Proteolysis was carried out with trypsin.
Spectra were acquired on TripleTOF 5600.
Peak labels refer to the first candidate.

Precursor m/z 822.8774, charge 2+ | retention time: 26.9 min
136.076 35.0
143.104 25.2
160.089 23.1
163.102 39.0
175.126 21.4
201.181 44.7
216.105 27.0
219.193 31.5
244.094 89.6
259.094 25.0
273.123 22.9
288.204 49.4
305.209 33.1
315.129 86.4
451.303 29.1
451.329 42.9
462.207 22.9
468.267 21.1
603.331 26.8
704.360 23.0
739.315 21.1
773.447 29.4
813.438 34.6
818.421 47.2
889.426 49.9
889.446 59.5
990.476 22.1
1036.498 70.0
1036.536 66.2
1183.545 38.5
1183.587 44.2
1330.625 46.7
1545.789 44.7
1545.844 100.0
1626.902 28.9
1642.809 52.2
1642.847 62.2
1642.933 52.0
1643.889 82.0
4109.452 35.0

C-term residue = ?
Arginine [R].

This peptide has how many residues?
It has 15 residues.

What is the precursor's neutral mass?
1643.740 Da, obtained as 2 × (m/z − 1.00728).

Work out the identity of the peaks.
y6: 603.331
y7 +T: 704.360
y8 +N: 818.421
y9 +A: 889.446
y10 +F: 1036.536
y11 +F: 1183.587
b2 +NE: 244.094
b3 +A: 315.129
b4 +F: 462.207
b6-NH3: 739.315

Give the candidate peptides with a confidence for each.
- NEAFFFANTAAQASR	99%

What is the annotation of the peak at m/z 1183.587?
The signal at m/z 1183.587 corresponds to y11, namely the last 11 residues (FFANTAAQASR), charge 1+.